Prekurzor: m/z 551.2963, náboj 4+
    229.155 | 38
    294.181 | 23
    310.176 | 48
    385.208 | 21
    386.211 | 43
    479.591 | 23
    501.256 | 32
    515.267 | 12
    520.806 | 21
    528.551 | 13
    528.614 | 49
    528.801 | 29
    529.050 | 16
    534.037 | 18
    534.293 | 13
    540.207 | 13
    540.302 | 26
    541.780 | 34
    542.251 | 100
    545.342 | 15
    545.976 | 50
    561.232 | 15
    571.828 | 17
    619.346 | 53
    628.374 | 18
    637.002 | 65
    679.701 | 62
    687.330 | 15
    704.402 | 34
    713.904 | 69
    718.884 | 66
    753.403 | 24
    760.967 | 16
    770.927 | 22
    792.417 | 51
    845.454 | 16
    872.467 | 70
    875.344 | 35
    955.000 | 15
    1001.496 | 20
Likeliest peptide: NRSLPRAQALAEEFPEVKF
Chance of being right: 0.60
Measured neutral mass: 2201.156 Da
Peak annotations:
mz,ion
294.181,y2
310.176,y5(2+)
385.208,internal ALAE
479.591,b13(3+)
528.614,b14(3+)
619.346,y5
637.002,b17(3+)
679.701,b18(3+)
718.884,b13(2+)
792.417,b14(2+)
955.000,b17(2+)

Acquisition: The sample originates from Chlamydomonas reinhardtii. Co-fractionation and crosslinking mass spectrometry to discover conserved protein complexes in Chlamydomonas reinhardtii. A native cell extract was separated by size exclusion chromatography. Each fraction was crosslinked with DSSO and digested with trypsin or chymotrypsin, and each digest was run twice. Native lysate fractionated on BioSep SEC-s-4000; fractions crosslinked with 0.5 mM DSSO for 1 h, ultrafiltered, reduced/alkylated, digested with trypsin or chymotrypsin, C18 desalted; Orbitrap Fusion Lumos, 135 min data-dependent MS2 (CID) and MS3 (HCD) crosslink method. The sample: run type: fraction series; strain: UTEX 90; material: whole-cell native extract; treatment: DSSO crosslinking (0.5 mM, 1 hour); extract: size exclusion chromatography fraction of native extract; fraction: SEC fraction 14. Enzymatic digestion was performed using chymotrypsin. The spectra come from Orbitrap Fusion Lumos, and fragmentation was by CID.